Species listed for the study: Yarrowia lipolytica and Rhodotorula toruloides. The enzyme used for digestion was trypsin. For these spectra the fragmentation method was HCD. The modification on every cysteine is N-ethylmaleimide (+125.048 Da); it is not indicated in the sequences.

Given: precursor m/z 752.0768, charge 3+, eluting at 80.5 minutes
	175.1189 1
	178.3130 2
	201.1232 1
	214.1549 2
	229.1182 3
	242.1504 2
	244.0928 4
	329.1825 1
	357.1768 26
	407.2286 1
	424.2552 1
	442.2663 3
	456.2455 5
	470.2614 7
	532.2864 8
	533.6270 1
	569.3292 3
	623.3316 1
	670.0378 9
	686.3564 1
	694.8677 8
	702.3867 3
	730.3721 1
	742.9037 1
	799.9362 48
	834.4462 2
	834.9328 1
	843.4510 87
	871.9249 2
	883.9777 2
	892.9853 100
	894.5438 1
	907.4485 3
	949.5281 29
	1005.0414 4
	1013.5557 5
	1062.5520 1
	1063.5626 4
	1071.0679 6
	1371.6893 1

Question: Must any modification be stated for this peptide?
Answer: Negative.

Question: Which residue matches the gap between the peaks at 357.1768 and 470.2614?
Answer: Taking the difference yields 113.0846, in agreement with leucine or isoleucine (L/I), residue mass 113.0841.

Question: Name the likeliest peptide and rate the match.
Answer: IDQIVSPLPIDSSFLPSNRR, probability 0.98

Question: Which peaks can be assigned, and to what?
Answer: y1 = 175.1189, a2 = 201.1232, internal QI-CO = 214.1549, b2 = 229.1182, internal QI = 242.1504, internal DQ = 244.0928, a3 = 329.1825, b3 = 357.1768, a4 = 442.2663, internal DQIV = 456.2455, b4 = 470.2614, b5 = 569.3292, y12-NH3 2+ = 686.3564, y12 2+ = 694.8677, y14 2+ = 799.9362, y15-H2O 2+ = 834.4462, y15-NH3 2+ = 834.9328, y15 2+ = 843.4510, y16-H2O 2+ = 883.9777, y16 2+ = 892.9853, y17 2+ = 949.5281, y18-NH3 2+ = 1005.0414, y18 2+ = 1013.5557, y19-NH3 2+ = 1062.5520, y9 = 1063.5626, y19 2+ = 1071.0679, y12-NH3 = 1371.6893

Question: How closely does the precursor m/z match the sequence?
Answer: m/z calculated: 752.0779. Resulting error: -1.4 ppm.

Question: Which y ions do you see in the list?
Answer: y1, y9, y12, y14, y15, y16, y17, y18 and y19.